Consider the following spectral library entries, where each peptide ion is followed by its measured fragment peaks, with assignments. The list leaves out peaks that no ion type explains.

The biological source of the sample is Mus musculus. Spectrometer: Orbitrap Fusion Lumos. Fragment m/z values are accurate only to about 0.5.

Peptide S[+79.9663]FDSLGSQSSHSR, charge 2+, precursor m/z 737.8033
175.15,45.1% y1
244.15,27.1% y2-18
332.12,51.4% b3-98
351.20,27.3% y6(2+)
399.23,18.6% y3
419.18,31.8% b4-98
423.28,55.7% y8(2+)
486.33,18.4% y4
573.26,26.8% y5
788.45,29.9% y7
845.43,100.0% y8
846.48,28.7% y8 13C
958.49,22.5% y9
1045.56,33.7% y10
Estimated probability: 95%